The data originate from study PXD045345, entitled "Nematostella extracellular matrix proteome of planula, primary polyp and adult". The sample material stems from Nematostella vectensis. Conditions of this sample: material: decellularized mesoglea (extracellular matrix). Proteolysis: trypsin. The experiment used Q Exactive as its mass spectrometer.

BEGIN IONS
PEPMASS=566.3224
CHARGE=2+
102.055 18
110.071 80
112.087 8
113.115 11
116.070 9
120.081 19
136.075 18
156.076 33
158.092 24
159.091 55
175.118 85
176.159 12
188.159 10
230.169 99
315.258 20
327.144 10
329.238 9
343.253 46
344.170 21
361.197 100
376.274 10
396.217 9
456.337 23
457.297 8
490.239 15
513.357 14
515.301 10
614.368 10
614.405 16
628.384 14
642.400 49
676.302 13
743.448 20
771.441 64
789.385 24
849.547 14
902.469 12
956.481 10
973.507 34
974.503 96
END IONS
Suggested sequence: (tmt)-LIGEEWR - 99%
Molecular formula: C49[13C]4H83N12[15N]O14; Precursor mass error: +1.4 ppm; Matched intensity: 62%; Backbone bonds with an ion: 6 of 6; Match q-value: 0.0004; Source protein: Polybromo-1 (NEMVEDRAFT_v1g127783, A7SQM8); Organism: Nematostella vectensis; Measured neutral mass: 1130.630 Da; Stretches of unproven order: none
Peak assignments: 102.055 = imm E | 112.087 = imm R-NH3 | 158.092 = y1-NH3 | 159.091 = imm W | 175.118 = y1 | 230.169 = cleaved tag | 315.258 = a1 | 343.253 = b1 | 344.170 = y2-NH3 | 361.197 = y2 | 456.337 = b2 | 490.239 = y3 | 513.357 = b3 | 614.405 = a4 | 642.400 = b4 | 676.302 = y5 | 743.448 = a5 | 771.441 = b5 | 789.385 = y6